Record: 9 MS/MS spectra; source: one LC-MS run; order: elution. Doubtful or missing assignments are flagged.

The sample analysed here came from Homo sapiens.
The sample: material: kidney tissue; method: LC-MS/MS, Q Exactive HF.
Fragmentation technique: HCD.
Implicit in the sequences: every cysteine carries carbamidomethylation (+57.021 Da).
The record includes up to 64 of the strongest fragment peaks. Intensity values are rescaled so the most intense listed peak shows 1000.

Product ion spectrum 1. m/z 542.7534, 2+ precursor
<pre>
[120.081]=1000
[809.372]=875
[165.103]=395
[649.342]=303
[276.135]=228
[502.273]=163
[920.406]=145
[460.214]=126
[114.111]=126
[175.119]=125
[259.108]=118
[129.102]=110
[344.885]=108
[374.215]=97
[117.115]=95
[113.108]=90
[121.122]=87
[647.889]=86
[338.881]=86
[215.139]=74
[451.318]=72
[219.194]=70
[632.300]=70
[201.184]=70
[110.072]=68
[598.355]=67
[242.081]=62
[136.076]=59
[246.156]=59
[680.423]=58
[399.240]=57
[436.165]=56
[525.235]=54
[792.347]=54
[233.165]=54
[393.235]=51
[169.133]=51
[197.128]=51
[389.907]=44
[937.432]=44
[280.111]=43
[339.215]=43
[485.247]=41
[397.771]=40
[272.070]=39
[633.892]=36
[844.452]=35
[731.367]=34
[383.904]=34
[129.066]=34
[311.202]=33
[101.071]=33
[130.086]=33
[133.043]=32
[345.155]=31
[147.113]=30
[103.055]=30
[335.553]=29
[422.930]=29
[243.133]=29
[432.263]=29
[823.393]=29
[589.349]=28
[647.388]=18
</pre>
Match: FQCFQQAR - 0.99
Mass error: +0.2 ppm | Intensity explained: 53%
Peaks accounted for: immonium F at 120.08 | y6 at 809.37 | y5 at 649.34 | b2 at 276.14 | y4 at 502.27 | y7-NH3 at 920.41 | y1 at 175.12 | b2-NH3 at 259.11 | y3 at 374.22 | y2 at 246.16 | b3 at 436.17 | y6-NH3 at 792.35 | y7 at 937.43 | y4-NH3 at 485.25 | immonium Q at 101.07 | immonium C(cam) at 133.04

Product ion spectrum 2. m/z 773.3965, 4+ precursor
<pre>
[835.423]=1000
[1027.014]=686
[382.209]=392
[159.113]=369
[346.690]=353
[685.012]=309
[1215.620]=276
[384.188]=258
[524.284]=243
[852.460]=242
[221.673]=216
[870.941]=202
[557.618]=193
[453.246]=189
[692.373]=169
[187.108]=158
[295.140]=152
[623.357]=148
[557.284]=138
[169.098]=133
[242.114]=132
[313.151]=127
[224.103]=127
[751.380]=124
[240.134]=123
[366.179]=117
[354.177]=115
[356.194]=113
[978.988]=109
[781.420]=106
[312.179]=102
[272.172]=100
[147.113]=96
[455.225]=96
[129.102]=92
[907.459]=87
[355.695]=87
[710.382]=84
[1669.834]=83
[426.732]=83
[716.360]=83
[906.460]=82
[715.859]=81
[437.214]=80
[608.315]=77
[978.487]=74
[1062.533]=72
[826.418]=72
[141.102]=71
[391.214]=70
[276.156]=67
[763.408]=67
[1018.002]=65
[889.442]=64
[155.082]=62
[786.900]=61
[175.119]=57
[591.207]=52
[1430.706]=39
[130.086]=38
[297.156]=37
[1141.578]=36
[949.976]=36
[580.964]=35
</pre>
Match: SVPAGGAVAVSAAPGSAAPAAGSAPAAAEEKKDEK - 0.90
Mass error: -1.9 ppm | Intensity explained: 68%
Peaks accounted for: y17 2+ at 835.42 | y22 2+ at 1027.01 | a2 at 159.11 | y22 3+ at 685.01 | y11 at 1215.62 | int. PGSAA at 384.19 | y18 2+ at 870.94 | y17 3+ iso1 at 557.62 | int. PAGGAV at 453.25 | b9-H2O at 692.37 | b2 at 187.11 | y17 3+ at 557.28 | b2-H2O at 169.10 | int. PGS at 242.11 | int. APGS at 313.15 | int. PGS-H2O at 224.10 | y15 2+ at 751.38 | int. AAP at 240.13 | int. PAGGA at 354.18 | y21 2+ iso1 at 978.99 | y1 at 147.11 | int. PAAGSA at 455.23 | y1-H2O at 129.10 | b9 at 710.38 | y17 at 1669.83 | y14 2+ iso1 at 716.36 | y19 2+ at 906.46 | y14 2+ at 715.86 | y11 2+ at 608.32 | y21 2+ at 978.49 | y23 2+ at 1062.53 | y17-H2O 2+ at 826.42 | y2 at 276.16 | y22-H2O 2+ at 1018.00 | int. PG at 155.08 | y16 2+ at 786.90 | y14 at 1430.71 | y1-NH3 at 130.09 | int. AAPG at 297.16 | y20 2+ at 949.98 | y18 3+ at 580.96

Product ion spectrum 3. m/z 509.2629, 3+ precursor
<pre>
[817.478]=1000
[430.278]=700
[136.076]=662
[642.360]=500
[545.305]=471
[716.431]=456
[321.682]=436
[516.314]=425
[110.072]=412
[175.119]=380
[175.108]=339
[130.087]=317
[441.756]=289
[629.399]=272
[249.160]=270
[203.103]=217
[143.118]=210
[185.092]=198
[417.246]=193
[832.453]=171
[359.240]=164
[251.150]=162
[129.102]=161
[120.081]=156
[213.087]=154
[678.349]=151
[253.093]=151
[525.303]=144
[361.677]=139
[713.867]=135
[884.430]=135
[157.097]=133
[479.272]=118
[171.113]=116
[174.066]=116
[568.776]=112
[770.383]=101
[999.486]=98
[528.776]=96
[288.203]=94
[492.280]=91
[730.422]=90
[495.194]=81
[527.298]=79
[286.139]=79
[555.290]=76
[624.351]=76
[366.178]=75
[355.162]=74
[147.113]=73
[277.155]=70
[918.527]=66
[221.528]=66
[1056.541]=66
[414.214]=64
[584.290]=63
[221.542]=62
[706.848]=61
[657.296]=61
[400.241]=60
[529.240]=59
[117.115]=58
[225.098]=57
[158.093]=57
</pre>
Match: IYLHDQNPDAALR - 0.99
Mass error: -1.1 ppm | Intensity explained: 43%
Peaks accounted for: y4 at 430.28 | immonium Y at 136.08 | y6 at 642.36 | y5 at 545.31 | y6 2+ at 321.68 | immonium H at 110.07 | y1 at 175.12 | a2 at 249.16 | y3 at 359.24 | b7 at 884.43 | y10 2+ at 568.78 | b6 at 770.38 | y9 at 999.49 | y2 at 288.20 | int. HDQN at 495.19 | b4 at 527.30 | y6-H2O at 624.35 | int. LHD at 366.18 | int. PDAA at 355.16 | b2 at 277.16 | int. YLH at 414.21 | y12 2+ at 706.85 | int. YLHD at 529.24 | y1-NH3 at 158.09

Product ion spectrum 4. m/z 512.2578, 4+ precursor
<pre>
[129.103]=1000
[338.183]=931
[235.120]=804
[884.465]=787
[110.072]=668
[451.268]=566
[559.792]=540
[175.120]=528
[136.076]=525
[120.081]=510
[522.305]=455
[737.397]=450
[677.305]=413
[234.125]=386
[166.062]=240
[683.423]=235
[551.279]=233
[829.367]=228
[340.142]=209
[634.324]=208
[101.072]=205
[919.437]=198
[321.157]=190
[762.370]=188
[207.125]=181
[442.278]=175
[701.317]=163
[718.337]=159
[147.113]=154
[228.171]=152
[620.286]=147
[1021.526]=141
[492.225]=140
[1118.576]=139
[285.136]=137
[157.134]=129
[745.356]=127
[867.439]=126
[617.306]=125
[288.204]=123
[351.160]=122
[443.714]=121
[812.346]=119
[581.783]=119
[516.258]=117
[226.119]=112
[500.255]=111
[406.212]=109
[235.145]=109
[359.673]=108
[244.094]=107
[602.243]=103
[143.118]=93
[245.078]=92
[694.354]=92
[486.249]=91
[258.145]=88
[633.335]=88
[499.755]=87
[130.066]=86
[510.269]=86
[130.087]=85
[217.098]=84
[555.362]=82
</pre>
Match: VKDENDQVPHFSQAIYR - 0.99
Mass error: +2.7 ppm | Intensity explained: 60%
Peaks accounted for: y2 at 338.18 | int. PH at 235.12 | y7 at 884.47 | immonium H at 110.07 | y3 at 451.27 | y9 2+ at 559.79 | y1 at 175.12 | immonium Y at 136.08 | immonium F at 120.08 | y4 at 522.31 | y6 at 737.40 | y9-NH3 2+ at 551.28 | b7 at 829.37 | immonium Q at 101.07 | y2-NH3 at 321.16 | int. PH-CO at 207.13 | b6 at 701.32 | b2 at 228.17 | y8 at 1021.53 | y9 at 1118.58 | b5-NH3 2+ at 285.14 | y7-NH3 at 867.44 | b6 2+ at 351.16 | b7-NH3 at 812.35 | b10 2+ at 581.78 | int. EN at 244.09 | int. DE at 245.08 | y5-NH3 at 633.34

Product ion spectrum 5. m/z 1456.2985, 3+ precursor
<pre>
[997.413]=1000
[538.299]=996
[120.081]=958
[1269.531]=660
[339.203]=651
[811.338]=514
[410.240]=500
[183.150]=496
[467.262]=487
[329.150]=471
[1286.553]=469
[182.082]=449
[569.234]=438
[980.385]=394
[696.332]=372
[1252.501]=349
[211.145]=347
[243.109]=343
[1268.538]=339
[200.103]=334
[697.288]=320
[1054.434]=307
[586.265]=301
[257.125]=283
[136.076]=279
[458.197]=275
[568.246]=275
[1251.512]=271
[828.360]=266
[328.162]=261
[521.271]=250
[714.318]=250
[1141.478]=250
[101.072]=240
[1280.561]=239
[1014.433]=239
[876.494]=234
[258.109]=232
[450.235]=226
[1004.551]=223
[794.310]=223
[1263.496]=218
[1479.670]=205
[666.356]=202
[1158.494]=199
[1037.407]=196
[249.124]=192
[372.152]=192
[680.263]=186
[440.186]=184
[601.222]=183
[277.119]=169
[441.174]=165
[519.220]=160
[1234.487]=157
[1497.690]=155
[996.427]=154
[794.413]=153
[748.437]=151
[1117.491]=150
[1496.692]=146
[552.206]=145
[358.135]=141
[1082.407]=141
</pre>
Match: QTNNQQNWGSQPIAQQPLQQGGDYSGNYGYNNDNQEFY via the M+1 peak - 0.90
Intensity explained: 78%
Peaks accounted for: b8-NH3 at 997.41 | int. PIAQQ at 538.30 | immonium F at 120.08 | b11-NH3 at 1269.53 | int. QPI at 339.20 | b7-NH3 at 811.34 | int. QPIA at 410.24 | int. PI-CO at 183.15 | int. QQPL at 467.26 | y2 at 329.15 | b11 at 1286.55 | y1 at 182.08 | b5-NH3 at 569.23 | int. PI at 211.15 | int. NQ at 243.11 | b11-H2O at 1268.54 | int. AQ at 200.10 | b6-NH3 at 697.29 | b9-NH3 at 1054.43 | b5 at 586.27 | int. QQ at 257.13 | immonium Y at 136.08 | b4 at 458.20 | b5-H2O at 568.25 | b7 at 828.36 | int. AQQ at 328.16 | b6 at 714.32 | b10-NH3 at 1141.48 | a1 at 101.07 | b8 at 1014.43 | int. QE at 258.11 | y10 at 1263.50 | b13-NH3 at 1479.67 | b10 at 1158.49 | int. EF-CO at 249.12 | int. NQE at 372.15 | b4-H2O at 440.19 | int. EF at 277.12 | b4-NH3 at 441.17 | int. NQEF at 519.22 | b13 iso1 at 1497.69 | b8-H2O at 996.43 | b13 at 1496.69 | int. DNQ at 358.14

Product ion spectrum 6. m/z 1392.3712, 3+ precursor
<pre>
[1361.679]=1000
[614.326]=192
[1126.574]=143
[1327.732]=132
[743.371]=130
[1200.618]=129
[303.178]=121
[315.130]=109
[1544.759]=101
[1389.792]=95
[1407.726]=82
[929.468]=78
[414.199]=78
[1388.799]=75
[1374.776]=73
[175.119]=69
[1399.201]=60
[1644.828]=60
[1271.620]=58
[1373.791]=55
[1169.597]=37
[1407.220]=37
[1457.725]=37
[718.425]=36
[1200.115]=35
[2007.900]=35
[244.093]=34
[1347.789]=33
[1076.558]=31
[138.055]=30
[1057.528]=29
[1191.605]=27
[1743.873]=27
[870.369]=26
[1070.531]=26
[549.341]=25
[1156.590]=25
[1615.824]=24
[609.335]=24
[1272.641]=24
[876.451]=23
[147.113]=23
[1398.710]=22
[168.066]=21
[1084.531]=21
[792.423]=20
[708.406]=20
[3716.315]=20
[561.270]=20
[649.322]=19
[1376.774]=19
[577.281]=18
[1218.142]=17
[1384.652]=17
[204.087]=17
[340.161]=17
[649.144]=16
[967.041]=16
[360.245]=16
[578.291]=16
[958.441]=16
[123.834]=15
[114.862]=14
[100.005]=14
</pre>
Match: AKGPDGM[+15.9949]ALPRPRDQAVFPQNGLVVSSVDVQSVEPVDQR - 0.90
Mass error: -7.5 ppm | Intensity explained: 33%
Peaks accounted for: y5 at 614.33 | y21 2+ at 1126.57 | y6 at 743.37 | y2 at 303.18 | int. DQA at 315.13 | y14 at 1544.76 | y8 at 929.47 | int. DQAV at 414.20 | y1 at 175.12 | y11 at 1271.62 | y13 at 1457.73 | y22 2+ at 1200.12 | y9 at 1057.53 | y22-NH3 2+ at 1191.61 | y10 at 1156.59 | int. PQNGLV at 609.34 | int. PQN at 340.16

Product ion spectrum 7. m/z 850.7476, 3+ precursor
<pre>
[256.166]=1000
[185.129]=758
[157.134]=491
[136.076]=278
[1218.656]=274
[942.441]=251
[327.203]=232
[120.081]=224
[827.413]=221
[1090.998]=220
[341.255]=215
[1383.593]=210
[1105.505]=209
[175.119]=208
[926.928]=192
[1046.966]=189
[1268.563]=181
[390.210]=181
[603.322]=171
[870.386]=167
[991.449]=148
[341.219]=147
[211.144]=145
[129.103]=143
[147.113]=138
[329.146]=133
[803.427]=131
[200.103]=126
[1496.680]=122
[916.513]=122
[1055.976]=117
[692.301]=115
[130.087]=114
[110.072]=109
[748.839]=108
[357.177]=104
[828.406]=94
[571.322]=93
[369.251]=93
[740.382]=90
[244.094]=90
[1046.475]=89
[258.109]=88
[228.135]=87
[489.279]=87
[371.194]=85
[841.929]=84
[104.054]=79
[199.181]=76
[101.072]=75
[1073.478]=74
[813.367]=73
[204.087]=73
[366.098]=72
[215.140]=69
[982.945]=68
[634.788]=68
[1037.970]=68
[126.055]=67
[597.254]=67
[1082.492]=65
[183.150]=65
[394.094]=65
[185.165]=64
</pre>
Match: IAAIAQELNELDYYDSHNVNTR via the M+1 peak - 0.90
Intensity explained: 74%
Peaks accounted for: b3 at 256.17 | b2 at 185.13 | a2 at 157.13 | immonium Y at 136.08 | y8 at 942.44 | int. AAIA at 327.20 | y7 at 827.41 | y18 2+ at 1091.00 | a4 at 341.26 | y11 at 1383.59 | y9 at 1105.51 | y1 at 175.12 | y15 2+ at 926.93 | y17-NH3 2+ at 1046.97 | y10 at 1268.56 | y3 at 390.21 | y5 at 603.32 | y14 2+ at 870.39 | y16 2+ at 991.45 | int. AQE at 329.15 | int. AQ at 200.10 | y12 at 1496.68 | y11 2+ at 692.30 | immonium H at 110.07 | y12 2+ at 748.84 | int. ELN at 357.18 | b4 at 369.25 | y6 at 740.38 | int. NE at 244.09 | y17-H2O 2+ at 1046.48 | int. QE at 258.11 | int. LN at 228.14 | y4 at 489.28 | int. QEL at 371.19 | immonium Q at 101.07 | y13 2+ at 813.37 | y16-NH3 2+ at 982.95 | y10 2+ at 634.79 | y18-NH3 2+ at 1082.49

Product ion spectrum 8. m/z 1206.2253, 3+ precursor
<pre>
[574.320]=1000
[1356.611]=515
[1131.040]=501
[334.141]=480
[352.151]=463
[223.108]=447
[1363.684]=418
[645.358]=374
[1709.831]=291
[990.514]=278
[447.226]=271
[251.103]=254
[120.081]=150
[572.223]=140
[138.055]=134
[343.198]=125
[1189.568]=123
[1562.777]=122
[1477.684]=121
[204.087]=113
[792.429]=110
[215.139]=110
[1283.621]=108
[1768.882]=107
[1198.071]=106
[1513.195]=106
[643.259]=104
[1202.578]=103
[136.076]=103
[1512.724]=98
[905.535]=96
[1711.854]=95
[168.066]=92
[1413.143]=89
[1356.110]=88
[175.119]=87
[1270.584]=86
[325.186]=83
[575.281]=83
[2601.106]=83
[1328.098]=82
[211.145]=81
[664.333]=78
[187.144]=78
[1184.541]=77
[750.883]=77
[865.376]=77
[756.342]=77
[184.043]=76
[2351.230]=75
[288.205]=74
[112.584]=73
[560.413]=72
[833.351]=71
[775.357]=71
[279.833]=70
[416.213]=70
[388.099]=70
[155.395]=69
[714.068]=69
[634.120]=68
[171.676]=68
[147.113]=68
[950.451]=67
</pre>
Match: SYTLQAELGDYDPEEHGSIDLSEFQFAPTQTK - 0.90
Mass error: +0.3 ppm | Intensity explained: 58%
Peaks accounted for: y5 at 574.32 | b12 at 1356.61 | y20 2+ at 1131.04 | b3-H2O at 334.14 | b3 at 352.15 | a2 at 223.11 | y6 at 645.36 | b4-H2O at 447.23 | b2 at 251.10 | immonium F at 120.08 | int. TLQ at 343.20 | y7 at 792.43 | int. TL at 215.14 | y11 at 1283.62 | y16 at 1768.88 | immonium Y at 136.08 | y15 at 1711.85 | b25 2+ at 1413.14 | y24 2+ at 1356.11 | int. TLQ-H2O at 325.19 | b5-H2O at 575.28 | b6 at 664.33 | int. TL-CO at 187.14 | b7-H2O at 775.36 | y1 at 147.11

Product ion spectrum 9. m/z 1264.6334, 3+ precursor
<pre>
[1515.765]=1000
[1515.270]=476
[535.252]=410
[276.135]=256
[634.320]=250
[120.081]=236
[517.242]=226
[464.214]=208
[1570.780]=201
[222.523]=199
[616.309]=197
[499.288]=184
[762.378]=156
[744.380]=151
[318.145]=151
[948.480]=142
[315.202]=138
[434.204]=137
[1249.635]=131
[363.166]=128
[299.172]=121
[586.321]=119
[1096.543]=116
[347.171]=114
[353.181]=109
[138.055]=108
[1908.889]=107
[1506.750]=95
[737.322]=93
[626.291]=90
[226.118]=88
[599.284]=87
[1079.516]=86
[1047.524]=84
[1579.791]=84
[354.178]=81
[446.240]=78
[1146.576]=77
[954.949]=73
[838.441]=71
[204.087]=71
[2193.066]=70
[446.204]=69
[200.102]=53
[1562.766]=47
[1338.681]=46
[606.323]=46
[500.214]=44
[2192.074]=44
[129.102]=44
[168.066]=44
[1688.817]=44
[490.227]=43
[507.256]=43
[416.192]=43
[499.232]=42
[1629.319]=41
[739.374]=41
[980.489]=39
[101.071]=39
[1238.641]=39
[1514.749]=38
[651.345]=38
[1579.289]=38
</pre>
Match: TSFQAVQPQQSNALVGLLGYSSHQGLMGFGTSPSPAK via the M+1 peak - 0.60; TSFQAVQPQQ[+0.9840]SNALVGLLGYSSHQGLMGFGTSPSPAK - 0.15; TSFQAVQPQ[+0.9840]QSNALVGLLGYSSHQGLMGFGTSPSPAK - 0.10
Peaks accounted for for the first candidate: y30 2+ iso1 at 1515.77 | y30 2+ at 1515.27 | b5 at 535.25 | int. FQ at 276.14 | b6 at 634.32 | immonium F at 120.08 | b5-H2O at 517.24 | b4 at 464.21 | y31-NH3 2+ at 1570.78 | b6-H2O at 616.31 | y5 at 499.29 | b7 at 762.38 | b3-H2O at 318.15 | y10 at 948.48 | y3 at 315.20 | int. SFQA at 434.20 | y13 at 1249.64 | int. SFQ at 363.17 | int. QAV at 299.17 | y6 at 586.32 | y22 2+ at 1096.54 | int. FQA at 347.17 | int. PSPA at 353.18 | y19 at 1908.89 | y30-NH3 2+ at 1506.75 | int. PQQSNA at 626.29 | int. QP at 226.12 | y11 at 1079.52 | y31 2+ iso1 at 1579.79 | int. QPQ at 354.18 | int. FQAV at 446.24 | y19 2+ at 954.95 | y22 iso1 at 2193.07 | b4-H2O at 446.20 | int. QA at 200.10 | y27 2+ at 1338.68 | a6 at 606.32 | y22 at 2192.07 | y1-H2O at 129.10 | y17 at 1688.82 | a5 at 507.26 | immonium Q at 101.07 | y15 at 1514.75 | y31 2+ at 1579.29